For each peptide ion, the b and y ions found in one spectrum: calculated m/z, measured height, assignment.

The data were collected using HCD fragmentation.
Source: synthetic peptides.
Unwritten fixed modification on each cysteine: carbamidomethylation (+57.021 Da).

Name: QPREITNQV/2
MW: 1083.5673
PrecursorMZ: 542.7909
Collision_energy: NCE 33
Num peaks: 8
118.086 19 y1
246.145 19 y2
420.222 30 b7^2
484.251 34 b8^2
624.346 29 b5
725.394 53 b6
839.437 100 b7
967.496 23 b8

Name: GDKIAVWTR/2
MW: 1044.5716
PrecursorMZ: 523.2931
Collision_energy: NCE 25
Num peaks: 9
301.151 15 b3
414.235 40 b4
437.269 40 y7^2
462.246 20 y3
485.272 10 b5
561.314 25 y4
584.340 10 b6
632.352 100 y5
745.436 50 y6

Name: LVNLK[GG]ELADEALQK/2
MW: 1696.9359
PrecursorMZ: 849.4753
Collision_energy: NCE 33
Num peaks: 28
147.113 12 y1
213.160 30 b2
275.171 22 y2
327.203 84 b3
388.255 21 y3
440.287 14 b4
459.293 20 y4
588.335 25 y5
629.836 22 y10^2
682.425 16 b5
686.378 25 y11^2
703.362 35 y6
712.393 6 b12^2
743.399 28 y12^2
774.399 57 y7
792.933 16 y13^2
811.467 7 b6
887.483 54 y8
924.551 6 b7
995.588 6 b8
1016.526 100 y9
1110.615 3 b9
1239.658 2 b10
1258.664 67 y10
1310.695 6 b11
1371.748 18 y11
1423.779 3 b12
1485.791 17 y12

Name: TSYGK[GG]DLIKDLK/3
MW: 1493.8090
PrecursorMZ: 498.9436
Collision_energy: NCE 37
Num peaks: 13
147.113 90 y1
189.087 31 b2
260.197 100 y2
375.224 27 y3
503.319 32 y4
543.830 26 y8^2
572.340 21 y9^2
616.403 21 y5
653.872 11 y10^2
697.388 9 y11^2
729.487 18 y6
844.514 47 y7
1143.673 9 y9

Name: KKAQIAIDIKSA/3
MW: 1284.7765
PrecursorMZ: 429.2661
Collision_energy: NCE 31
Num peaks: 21
129.102 100 b2^2
177.087 13 y2
257.197 4 b2
285.192 6 b5^2
305.182 37 y3
320.711 5 b6^2
323.692 6 y6^2
328.234 5 b3
377.253 1 b7^2
418.266 28 y4
434.766 7 b8^2
456.293 11 b4
533.293 42 y5
555.356 1 b10^2
569.377 12 b5
640.414 23 b6
646.377 30 y6
717.414 11 y7
830.498 1 y8
868.525 5 b8
981.609 3 b9

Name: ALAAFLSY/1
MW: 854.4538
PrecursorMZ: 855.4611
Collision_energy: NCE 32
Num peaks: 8
182.081 7 y1
185.128 26 b2
256.166 100 b3
269.113 31 y2
327.203 90 b4
474.271 67 b5
587.355 9 b6
674.387 10 b7

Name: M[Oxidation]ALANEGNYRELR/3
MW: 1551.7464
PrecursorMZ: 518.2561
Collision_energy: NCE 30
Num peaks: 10
175.119 11 y1
219.080 20 b2
288.203 22 y2
332.164 13 b3
454.241 16 y7^2
518.762 49 y8^2
575.784 31 y9^2
611.302 100 y10^2
667.844 85 y11^2
703.363 31 y12^2

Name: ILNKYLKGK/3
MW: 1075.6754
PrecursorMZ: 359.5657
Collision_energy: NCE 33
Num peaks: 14
147.113 17 y1
204.134 75 y2
227.175 7 b2
332.229 70 y3
341.218 2 b3
368.739 16 y6^2
425.761 31 y7^2
445.313 59 y4
469.313 2 b4
482.303 16 y8^2
608.377 100 y5
632.377 8 b5
736.472 40 y6
850.515 19 y7

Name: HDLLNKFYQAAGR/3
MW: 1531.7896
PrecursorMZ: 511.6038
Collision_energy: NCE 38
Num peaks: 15
175.119 44 y1
232.140 13 y2
240.134 13 b4^2
253.093 69 b2
297.156 7 b5^2
303.178 27 y3
366.177 52 b3
374.215 100 y4
479.261 54 b4
502.273 84 y5
665.337 84 y6
721.399 18 b6
812.405 50 y7
868.468 9 b7
1054.543 6 y9

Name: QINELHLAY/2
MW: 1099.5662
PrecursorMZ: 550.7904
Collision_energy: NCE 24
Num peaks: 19
182.081 100 y1
242.150 29 b2
253.118 26 y2
366.202 12 y3
368.193 4 b6^2
424.735 13 b7^2
430.219 18 y7^2
460.253 52 b8^2
485.235 3 b4
486.761 3 y8^2
503.261 25 y4
598.320 2 b5
616.345 38 y5
735.378 8 b6
745.388 23 y6
848.462 9 b7
859.431 92 y7
919.500 13 b8
972.515 6 y8